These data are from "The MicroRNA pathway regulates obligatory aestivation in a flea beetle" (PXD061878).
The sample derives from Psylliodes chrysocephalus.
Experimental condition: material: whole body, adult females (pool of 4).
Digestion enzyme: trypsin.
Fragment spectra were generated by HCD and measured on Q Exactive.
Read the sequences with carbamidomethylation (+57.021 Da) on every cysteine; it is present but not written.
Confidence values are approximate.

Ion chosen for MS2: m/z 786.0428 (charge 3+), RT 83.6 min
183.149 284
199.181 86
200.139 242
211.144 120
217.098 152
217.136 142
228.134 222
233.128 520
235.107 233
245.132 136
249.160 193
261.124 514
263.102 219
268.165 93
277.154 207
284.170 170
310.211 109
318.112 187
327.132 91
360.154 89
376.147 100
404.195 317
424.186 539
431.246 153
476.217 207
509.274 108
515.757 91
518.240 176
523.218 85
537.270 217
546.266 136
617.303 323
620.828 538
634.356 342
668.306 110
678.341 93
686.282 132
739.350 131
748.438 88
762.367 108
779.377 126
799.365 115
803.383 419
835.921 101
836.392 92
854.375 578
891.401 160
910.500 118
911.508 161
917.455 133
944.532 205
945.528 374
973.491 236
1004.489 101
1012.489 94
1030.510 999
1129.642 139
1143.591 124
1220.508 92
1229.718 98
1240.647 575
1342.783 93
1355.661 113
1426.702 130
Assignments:
y2 +HK: 284.170
y4 +DF: 546.266
y5 +A: 617.303
y6 +W: 803.383
y8 +GL: 973.491
y9 +G: 1030.510
y9(2+): 515.757
y10 +I: 1143.591
y11 +P: 1240.647
y11(2+): 620.828
y12 +D: 1355.661
y12(2+): 678.341
y13 +A: 1426.702
y14(2+) +M: 779.377
y15(2+) +I: 835.921
y16(2+) +Y: 917.455
b2 +FD: 263.102
b3 +P: 360.154
b4 +Y: 523.218
b5 +Y: 686.282
b6 +I: 799.365
y9-H2O: 1012.489
a2: 235.107
int(PI-CO): 183.149
int(PI): 211.144
int(IM-CO): 217.136
int(IGG): 228.134
int(PY-CO): 233.128
int(IM): 245.132
int(YI-CO): 249.160
int(PY): 261.124
int(PIG): 268.165
int(YI): 277.154
int(MAD): 318.112
int(YY): 327.132
int(DPY): 376.147
int(PYY): 424.186
int(PYYI): 537.270
int(PYYIM): 668.306
int(PYYIMA): 739.350
Candidate: FDPYYIMADPIGGLWADFHK
Reliability: almost certain, 99%
Chemical formula: C114H154N24O29S
Matched intensity: 68%
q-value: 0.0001
Source protein: Cytochrome P450 (PSYICH_LOCUS10947, A0A9P0GIN4)
Species: Psylliodes chrysocephalus